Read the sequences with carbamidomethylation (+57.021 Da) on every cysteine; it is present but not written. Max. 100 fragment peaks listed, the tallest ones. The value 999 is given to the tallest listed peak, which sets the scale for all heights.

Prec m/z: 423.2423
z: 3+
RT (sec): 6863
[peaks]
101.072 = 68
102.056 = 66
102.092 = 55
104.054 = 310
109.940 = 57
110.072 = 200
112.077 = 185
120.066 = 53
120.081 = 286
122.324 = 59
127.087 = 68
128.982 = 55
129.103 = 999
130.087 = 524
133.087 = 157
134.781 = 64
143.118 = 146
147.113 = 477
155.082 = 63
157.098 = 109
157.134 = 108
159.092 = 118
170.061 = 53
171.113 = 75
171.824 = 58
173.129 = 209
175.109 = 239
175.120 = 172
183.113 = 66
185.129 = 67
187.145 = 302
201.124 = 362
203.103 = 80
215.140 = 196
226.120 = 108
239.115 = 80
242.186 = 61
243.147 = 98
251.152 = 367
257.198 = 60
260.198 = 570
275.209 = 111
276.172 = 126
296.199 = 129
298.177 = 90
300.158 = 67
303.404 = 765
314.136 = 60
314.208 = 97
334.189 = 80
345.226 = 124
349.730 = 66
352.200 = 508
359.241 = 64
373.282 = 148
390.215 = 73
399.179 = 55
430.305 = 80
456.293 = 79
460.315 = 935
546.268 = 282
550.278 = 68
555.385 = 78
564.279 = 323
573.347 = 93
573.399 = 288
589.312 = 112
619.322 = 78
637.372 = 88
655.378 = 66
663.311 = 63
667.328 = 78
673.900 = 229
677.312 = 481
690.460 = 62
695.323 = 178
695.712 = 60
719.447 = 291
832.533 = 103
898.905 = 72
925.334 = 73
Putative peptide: LHTPDMISLLK (prob. 0.99)
Theoretical neutral mass: 1266.7006 Da | Precursor error: +3.5 ppm | Explained intensity: 57% | Bonds covered: 8 of 10 | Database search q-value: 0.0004
Peak annotations:
- 104.05: imm. M
- 110.07: imm. H
- 129.10: y1-H2O
- 130.09: y1-NH3
- 147.11: y1
- 173.13: int. IS-CO
- 183.11: int. IS-H2O
- 187.15: y3²⁺
- 201.12: int. IS
- 239.12: int. HT
- 242.19: y2-H2O
- 251.15: b2
- 260.20: y2
- 296.20: int. ISL-H2O
- 314.14: int. TPD
- 314.21: int. ISL
- 334.19: b3-H2O
- 352.20: b3
- 373.28: y3
- 460.32: y4
- 546.27: b5-H2O
- 555.39: y5-H2O
- 564.28: b5
- 573.40: y5
- 667.33: a6
- 677.31: b6-H2O
- 695.32: b6

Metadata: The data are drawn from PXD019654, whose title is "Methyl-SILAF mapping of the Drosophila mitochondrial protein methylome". Species: Drosophila melanogaster. Proteins were digested with trypsin. Fragmentation = HCD.